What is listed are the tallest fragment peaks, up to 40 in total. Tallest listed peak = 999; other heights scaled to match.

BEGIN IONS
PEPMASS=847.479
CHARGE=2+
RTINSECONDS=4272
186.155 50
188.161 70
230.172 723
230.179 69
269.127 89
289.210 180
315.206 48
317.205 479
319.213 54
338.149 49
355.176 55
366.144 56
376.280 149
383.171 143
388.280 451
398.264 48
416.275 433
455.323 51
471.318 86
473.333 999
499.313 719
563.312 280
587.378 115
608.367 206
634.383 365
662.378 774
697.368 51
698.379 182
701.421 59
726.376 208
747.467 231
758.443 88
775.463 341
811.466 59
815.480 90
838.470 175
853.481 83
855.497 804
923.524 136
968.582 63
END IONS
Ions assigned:
ion	m/z
cleaved tag	230.17
internal-PGN	269.13
a1+	289.21
b1+	317.21
y1+	376.28
internal-PGNN	383.17
a2+	388.28
b2-H2O+	398.26
b2+	416.28
y2-H2O+	455.32
y2+	473.33
b3-CH4SO+	499.31
b3+	563.31
y3+	587.38
b4-CH4SO+	662.38
a4+	698.38
y4+	701.42
b4+	726.38
y5+	758.44
b5-CH4SO+	775.46
precursor-CH4SO++	815.48
precursor-H2O++	838.47
y6+	855.50
y7+	968.58
Possible peptides: {"(tmt)-SVM(ox)YIPGNNPK(tmt)": "firm, 99%"}
PTMs: a TMT 6/10/11-plex tag on the N-terminus, oxidation on M3 and a TMT 6/10/11-plex tag on K11; Protein's organism: Desulfitobacterium hafniense

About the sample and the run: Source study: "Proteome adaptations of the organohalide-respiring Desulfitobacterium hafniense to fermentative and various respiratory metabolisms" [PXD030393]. Source species: Desulfitobacterium hafniense DCB-2. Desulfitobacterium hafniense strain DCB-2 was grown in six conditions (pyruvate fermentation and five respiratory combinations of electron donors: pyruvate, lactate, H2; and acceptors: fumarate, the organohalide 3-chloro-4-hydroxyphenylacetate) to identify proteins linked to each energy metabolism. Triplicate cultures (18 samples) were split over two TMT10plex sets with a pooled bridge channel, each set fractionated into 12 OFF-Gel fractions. Conditions of this sample: strain: DCB-2; material: cells; extract: OFF-Gel peptide fraction; fraction: 12. Proteins were digested with trypsin. Instrument and fragmentation method: Orbitrap Fusion Lumos, HCD.